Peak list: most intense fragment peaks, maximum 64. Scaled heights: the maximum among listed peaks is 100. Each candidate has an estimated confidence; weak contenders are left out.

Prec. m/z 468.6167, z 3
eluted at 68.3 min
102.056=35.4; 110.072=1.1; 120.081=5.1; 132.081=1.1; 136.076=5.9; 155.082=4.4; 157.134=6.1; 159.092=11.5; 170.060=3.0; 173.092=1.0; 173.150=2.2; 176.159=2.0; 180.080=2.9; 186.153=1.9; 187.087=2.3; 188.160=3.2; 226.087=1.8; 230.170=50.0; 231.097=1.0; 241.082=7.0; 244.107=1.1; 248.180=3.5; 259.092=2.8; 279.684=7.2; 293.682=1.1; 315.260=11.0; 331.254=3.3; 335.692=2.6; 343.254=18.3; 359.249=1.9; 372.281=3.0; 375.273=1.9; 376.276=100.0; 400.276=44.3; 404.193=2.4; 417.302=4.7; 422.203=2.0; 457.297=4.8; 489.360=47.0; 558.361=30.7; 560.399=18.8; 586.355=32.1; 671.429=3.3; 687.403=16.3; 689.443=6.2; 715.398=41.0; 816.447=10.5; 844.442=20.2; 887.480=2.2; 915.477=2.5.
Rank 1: (+229.16)-LGWEEALK(+229.16)
Match confidence: 0.99
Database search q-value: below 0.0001
Species: Mus musculus
Order not fixed by the main ion series: none
Fragment assignments: {"y1": 376.276, "y2": 489.360, "y3": 560.399, "y4": 689.443, "b1": 343.254, "b2": 400.276, "b3": 586.355, "b4": 715.398, "b5": 844.442, "b6": 915.477, "y1-NH3": 359.249, "y4-H2O": 671.429, "a1": 315.260, "a2": 372.281, "a3": 558.361, "a4": 687.403, "a5": 816.447, "a6": 887.480, "internal EE-CO": 231.097, "internal EE-H2O": 241.082, "internal GW": 244.107, "internal EE": 259.092, "imm(E)": 102.056, "imm(W)": 159.092, "whole tag": 230.170}

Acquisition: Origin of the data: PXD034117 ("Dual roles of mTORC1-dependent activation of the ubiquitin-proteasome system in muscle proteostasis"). Sampled organism(s): Mus musculus. Sample conditions: material: skeletal muscle. Peptides were generated by digestion with trypsin. The mass spectrometer was Q Exactive HF.